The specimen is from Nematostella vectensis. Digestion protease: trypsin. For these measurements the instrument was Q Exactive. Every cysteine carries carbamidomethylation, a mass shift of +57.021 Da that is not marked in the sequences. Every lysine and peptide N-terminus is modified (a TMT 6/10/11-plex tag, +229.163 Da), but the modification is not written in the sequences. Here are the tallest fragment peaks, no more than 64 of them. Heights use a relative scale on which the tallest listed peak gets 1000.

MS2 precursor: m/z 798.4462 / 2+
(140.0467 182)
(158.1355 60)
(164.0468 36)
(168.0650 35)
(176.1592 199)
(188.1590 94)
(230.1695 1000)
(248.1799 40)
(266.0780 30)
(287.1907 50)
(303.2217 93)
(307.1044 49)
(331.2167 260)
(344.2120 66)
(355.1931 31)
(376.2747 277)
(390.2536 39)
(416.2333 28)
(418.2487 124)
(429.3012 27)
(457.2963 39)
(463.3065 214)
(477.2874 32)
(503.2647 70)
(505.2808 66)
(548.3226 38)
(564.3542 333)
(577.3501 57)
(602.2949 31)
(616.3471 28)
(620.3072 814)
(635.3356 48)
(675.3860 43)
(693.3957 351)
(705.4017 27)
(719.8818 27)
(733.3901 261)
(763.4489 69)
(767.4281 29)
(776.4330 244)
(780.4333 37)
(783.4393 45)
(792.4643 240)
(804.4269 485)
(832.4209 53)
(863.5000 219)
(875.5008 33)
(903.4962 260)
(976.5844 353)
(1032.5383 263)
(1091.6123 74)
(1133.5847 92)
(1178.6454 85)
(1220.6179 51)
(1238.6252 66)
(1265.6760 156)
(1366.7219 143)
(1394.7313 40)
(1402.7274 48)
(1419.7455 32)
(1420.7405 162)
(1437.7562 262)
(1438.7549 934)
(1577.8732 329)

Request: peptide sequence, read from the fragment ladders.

The precursor at m/z 798.4462 with charge 2+ has a neutral mass of 1594.878 Da.

y ions: C-terminus first, starting mass water plus a proton (19.018):
y1 376.2747: +357.2569 = K(+229.16)
y2 463.3065: +87.0318 = S
y3 564.3542: +101.0477 = T
y4 693.3957: +129.0415 = E
y5 792.4643: +99.0686 = V
y6 863.5000: +71.0357 = A
y7 976.5844: +113.0844 = L/I
y8 1091.6123: +115.0279 = D
y9 1178.6454: +87.0331 = S
y10 1265.6760: +87.0306 = S
The whole peptide (MH+) lies 330.21 above the last y ion, matching T with the terminal +229.16

b ladder (N-terminus first), start = proton (1.007):
b1 331.2167: +330.2094 = T with the terminal +229.16
b2 418.2487: +87.0320 = S
b3 505.2808: +87.0321 = S
b4 620.3072: +115.0264 = D
b5 733.3901: +113.0829 = L/I
b6 804.4269: +71.0368 = A
b7 903.4962: +99.0693 = V
b8 1032.5383: +129.0421 = E
b9 1133.5847: +101.0464 = T
b10 1220.6179: +87.0332 = S
MH+ less water exceeds the last b ion by 357.26, corresponding to K(+229.16)

Peptide matched to the spectrum: TSSDLAVETSK, computed mass 1594.882 Da. The ladders do not distinguish L from I.

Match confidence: 0.99
Peak identities: whole tag 230.1695, a1 303.2217, b1 331.2167, y1 376.2747, a2 390.2536, b2 418.2487, y2 463.3065, a3 477.2874, b3 505.2808, y3 564.3542, b4-H2O 602.2949, b4 620.3072, y4-H2O 675.3860, y4 693.3957, b5 733.3901, a6 776.4330, y5 792.4643, b6 804.4269, y6 863.5000, a7 875.5008, b7 903.4962, y7 976.5844, b8 1032.5383, y8 1091.6123, b9 1133.5847, y9 1178.6454, b10 1220.6179, y10 1265.6760